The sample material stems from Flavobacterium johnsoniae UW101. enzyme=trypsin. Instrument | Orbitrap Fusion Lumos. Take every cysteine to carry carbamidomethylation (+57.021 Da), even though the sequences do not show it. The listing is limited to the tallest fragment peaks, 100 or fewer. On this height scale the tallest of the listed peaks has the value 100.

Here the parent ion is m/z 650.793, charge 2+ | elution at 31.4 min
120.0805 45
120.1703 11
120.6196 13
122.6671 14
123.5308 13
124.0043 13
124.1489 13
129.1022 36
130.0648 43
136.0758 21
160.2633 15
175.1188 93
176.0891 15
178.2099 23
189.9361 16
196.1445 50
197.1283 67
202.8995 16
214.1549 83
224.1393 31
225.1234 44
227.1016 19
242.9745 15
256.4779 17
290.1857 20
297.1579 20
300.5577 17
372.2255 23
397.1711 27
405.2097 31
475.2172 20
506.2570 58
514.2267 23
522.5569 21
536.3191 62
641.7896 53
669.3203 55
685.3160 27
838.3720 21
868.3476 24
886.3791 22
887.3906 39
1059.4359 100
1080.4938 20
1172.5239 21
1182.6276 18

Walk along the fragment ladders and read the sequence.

Precursor record: m/z 650.793 | charge 2+ | neutral mass 1299.571 Da.

For the y series, read from the C-terminus and start from water plus a proton (19.018):
y1 175.1188: +156.1010 = R
y3 405.2097: +230.0909 = possibly E + T, or M + V
y4 506.2570: +101.0473 = T
y5 669.3203: +163.0633 = Y
y(n) 887.3906: +218.0703 = possibly A + M(+15.99), or M + S
y(n) 1059.4359: +172.0453 = possibly D + G
y(n) 1172.5239: +113.0880 = L/I
Going from the last y ion to the whole peptide (MH+): 128.05 = Q

What the steps support is QL[gap 172.0453][gap 218.0703]YT[gap 230.0909]R; they leave the rest open. Mass does not tell L from I, so L stands for either.

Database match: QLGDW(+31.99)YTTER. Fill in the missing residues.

172.0453: GD, 172.048 by calculation
218.0703: W(+31.99), 218.069 by calculation
230.0909: TE, 230.090 by calculation
Whole peptide: calculated 1299.573 Da, measured 1299.571.

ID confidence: 0.90
Labelled peaks: 175.12 [y1], 405.21 [y3], 506.26 [y4], 669.32 [y5], 887.39 [y6], 1059.44 [y8], 1172.52 [y9], 224.14 [b2-H2O], 225.12 [b2-NH3], 397.17 [b4-NH3], 214.15 [a2], 641.79 [precursor-H2O 2+], 136.08 [imm(Y)]